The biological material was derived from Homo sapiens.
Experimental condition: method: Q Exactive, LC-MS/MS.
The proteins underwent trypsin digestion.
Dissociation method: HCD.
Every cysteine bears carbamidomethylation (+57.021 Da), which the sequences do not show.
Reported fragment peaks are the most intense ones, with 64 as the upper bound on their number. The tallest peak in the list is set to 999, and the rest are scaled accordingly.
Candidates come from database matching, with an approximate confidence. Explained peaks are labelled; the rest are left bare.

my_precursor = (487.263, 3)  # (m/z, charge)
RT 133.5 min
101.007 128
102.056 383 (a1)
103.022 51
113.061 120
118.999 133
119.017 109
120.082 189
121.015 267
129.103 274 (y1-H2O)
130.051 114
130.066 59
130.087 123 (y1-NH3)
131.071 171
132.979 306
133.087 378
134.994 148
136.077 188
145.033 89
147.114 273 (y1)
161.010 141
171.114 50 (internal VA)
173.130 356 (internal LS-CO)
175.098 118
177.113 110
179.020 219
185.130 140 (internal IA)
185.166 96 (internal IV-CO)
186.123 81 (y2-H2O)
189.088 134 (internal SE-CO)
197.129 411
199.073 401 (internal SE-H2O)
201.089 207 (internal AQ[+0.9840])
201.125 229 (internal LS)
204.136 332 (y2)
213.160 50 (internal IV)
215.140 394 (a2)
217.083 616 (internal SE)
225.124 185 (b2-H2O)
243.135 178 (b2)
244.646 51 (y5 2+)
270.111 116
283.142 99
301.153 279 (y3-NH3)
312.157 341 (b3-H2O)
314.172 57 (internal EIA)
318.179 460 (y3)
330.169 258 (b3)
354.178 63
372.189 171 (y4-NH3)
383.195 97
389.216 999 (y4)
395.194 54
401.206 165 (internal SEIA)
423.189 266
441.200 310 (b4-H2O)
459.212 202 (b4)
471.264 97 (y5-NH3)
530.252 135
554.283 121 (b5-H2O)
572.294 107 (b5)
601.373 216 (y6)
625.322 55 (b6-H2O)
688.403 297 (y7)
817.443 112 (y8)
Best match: ELSEIAQ[+0.9840]SIVANGK [very high, 99%]
PTMs: deamidation on Q7 | Intensity explained: 67% | Bond coverage: 12 of 13 | From protein: Fructose-bisphosphate aldolase B (ALDOB, P05062) | Position in protein: 15-28 | Neutral mass: 1458.767 Da | Residues whose order the peaks leave open: E1-L2